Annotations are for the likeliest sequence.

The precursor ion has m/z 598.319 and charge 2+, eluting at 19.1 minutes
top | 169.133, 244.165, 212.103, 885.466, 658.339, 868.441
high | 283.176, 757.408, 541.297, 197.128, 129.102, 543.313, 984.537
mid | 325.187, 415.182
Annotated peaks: 244.17 y2 +PK, 543.31 y5 +GEL, 658.34 y6 +N(+0.98), 757.41 y7 +V, 885.47 y8 +Q, 984.54 y9 +V, 541.30 y10++ +P, 212.10 b3 +GGP, 129.10 y1-H2O, 868.44 y8-NH3, 169.13 internal PV-CO, 197.13 internal PV, 325.19 internal PVQ, 415.18 internal N(+0.98)GEL
Peptide call: GGPVQVN(+0.98)GELPK (0.99)
PTMs: deamidation on N7
Molecular formula: C52H86N14O18
Calculated monoisotopic mass: 1194.6245 Da
Intensity explained: 93%
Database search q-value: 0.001
Neutral mass: 1194.623 Da
Order taken from the database: G8-L10, P11-K12

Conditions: Sample conditions: material: biological traces on historical clothing; extract: SDS-PAGE single band, trypsin digest. Peptides were produced with trypsin as the protease. The experiment used Orbitrap Astral as its mass spectrometer.